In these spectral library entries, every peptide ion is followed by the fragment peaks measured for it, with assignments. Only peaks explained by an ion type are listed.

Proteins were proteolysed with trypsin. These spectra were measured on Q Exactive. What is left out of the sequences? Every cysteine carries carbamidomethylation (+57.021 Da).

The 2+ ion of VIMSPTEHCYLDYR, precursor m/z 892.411
	136.076,33 Y immonium
	175.119,82 y1+
	185.165,310 a2+
	213.160,315 b2+
	219.081,39 int MS
	321.156,24 y2-NH3+
	338.183,958 y2+
	344.199,25 b3+
	453.210,34 y3+
	513.727,25 y7++
	566.295,22 y4+
	625.240,25 int PTEHC
	729.359,75 y5+
	777.337,22 y12-H2O++
	786.334,22 y12++
	889.388,220 y6+
	1026.447,357 y7+
	1155.493,109 y8+
	1256.540,153 y9+
	1353.593,999 y10+
	1440.618,482 y11+
	1446.642,33 b12+
	1571.667,318 y12+
Estimated confidence: very strong

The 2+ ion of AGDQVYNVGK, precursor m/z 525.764
	101.070,572 a2+
	129.065,543 b2+
	129.102,614 y1-H2O+
	130.086,293 y1-NH3+
	136.075,480 Y immonium
	145.060,65 int GD-CO
	147.112,274 y1+
	173.055,213 int GD
	186.122,283 y2-H2O+
	187.108,64 y2-NH3+
	204.134,999 y2+
	214.118,59 int NV
	226.082,56 b3-H2O+
	244.092,819 b3+
	263.138,62 int VY
	278.113,631 int YN
	301.114,192 int GDQ
	303.202,551 y3+
	372.150,107 b4+
	377.180,327 int VYN
	417.244,314 y4+
	580.310,930 y5+
	679.375,292 y6+
	790.412,192 y7-NH3+
Estimated confidence: very strong

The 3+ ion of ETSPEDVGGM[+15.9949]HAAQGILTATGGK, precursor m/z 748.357
	102.055,166 a1+
	110.071,485 H immonium
	129.102,346 y1-H2O+
	130.086,170 y1-NH3+
	147.112,251 y1+
	157.096,234 int VG
	167.081,125 int SP-H2O
	185.092,400 int SP
	199.107,405 int PE-CO
	203.102,208 a2+
	204.133,290 y2+
	213.086,555 b2-H2O+
	227.101,350 int PE
	231.096,56 b2+
	261.154,529 y3+
	300.116,143 b3-H2O+
	342.129,999 int PED
	362.203,716 y4+
	429.160,89 int SPED
	433.239,282 y5+
	441.195,69 int PEDV
	534.284,472 y6+
	647.367,516 y7+
	817.471,390 y9+
	914.944,125 y19++
	928.502,125 y10-NH3+
	1016.575,373 y11+
	1087.603,296 y12+
	1485.739,235 y16+
Estimated confidence: very strong